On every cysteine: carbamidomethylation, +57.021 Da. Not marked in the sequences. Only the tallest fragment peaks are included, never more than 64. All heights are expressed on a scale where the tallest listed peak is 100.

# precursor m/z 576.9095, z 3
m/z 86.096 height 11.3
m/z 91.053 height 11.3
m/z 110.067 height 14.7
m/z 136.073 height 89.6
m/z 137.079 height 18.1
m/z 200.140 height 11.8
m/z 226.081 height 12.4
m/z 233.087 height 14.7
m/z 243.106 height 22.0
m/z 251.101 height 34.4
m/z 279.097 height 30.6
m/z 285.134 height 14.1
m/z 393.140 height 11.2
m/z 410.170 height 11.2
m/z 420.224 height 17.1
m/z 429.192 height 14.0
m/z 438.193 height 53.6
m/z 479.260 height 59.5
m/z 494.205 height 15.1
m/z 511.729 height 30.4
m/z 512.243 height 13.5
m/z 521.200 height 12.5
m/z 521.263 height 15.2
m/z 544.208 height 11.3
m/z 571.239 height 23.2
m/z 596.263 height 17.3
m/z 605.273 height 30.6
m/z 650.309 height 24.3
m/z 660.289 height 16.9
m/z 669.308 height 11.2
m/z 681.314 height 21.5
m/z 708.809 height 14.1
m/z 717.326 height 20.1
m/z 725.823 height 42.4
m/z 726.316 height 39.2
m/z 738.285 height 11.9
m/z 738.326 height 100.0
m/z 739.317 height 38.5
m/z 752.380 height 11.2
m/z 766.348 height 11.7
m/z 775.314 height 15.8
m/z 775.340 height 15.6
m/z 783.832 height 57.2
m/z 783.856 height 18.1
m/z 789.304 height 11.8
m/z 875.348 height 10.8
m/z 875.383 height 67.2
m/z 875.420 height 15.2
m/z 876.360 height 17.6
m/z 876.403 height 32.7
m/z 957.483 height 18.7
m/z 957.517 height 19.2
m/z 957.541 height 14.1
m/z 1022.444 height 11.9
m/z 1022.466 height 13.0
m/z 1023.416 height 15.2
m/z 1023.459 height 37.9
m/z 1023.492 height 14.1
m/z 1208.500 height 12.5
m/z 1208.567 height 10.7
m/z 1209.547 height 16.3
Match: YDNQWFHGCTSTGR
P(correct): 99%
Modifications: only the fixed ones
Molecular formula: C74H101N23O24S
Calculated mass: 1727.7111 Da
Explained intensity: 42%
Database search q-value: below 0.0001
Protein match: C-type mannose receptor 2 (MRC2, Q9UBG0)
Location: 193-206
Taxon: Homo sapiens
Measured neutral mass: 1727.707 Da
Fragment annotation:
m/z 136.073: immonium Y
m/z 251.101: a2
m/z 279.097: b2
m/z 285.134: int. FH
m/z 393.140: b3
m/z 420.224: y4
m/z 429.192: y8-H2O++
m/z 438.193: y8++
m/z 511.729: y9++
m/z 521.200: b4
m/z 521.263: y5
m/z 571.239: precursor-NH3+++
m/z 596.263: y10-NH3++
m/z 660.289: y11-NH3++
m/z 725.823: y12++
m/z 738.326: y7
m/z 875.383: y8
m/z 1022.444: y9

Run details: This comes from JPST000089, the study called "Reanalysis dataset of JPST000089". The biological source of the sample is Homo sapiens. Fibroblast protein digest analysed without prefractionation on a 2 m monolithic silica C18 capillary column, TripleTOF 5600; searched with ProteinPilot, X!Tandem and Comet against UniProt/Swiss-Prot human, 1% FDR by target-decoy. Sample conditions: strain: TIG-120; material: dermal fibroblast cells. Proteolytic enzyme: trypsin. Recorded on TripleTOF 5600.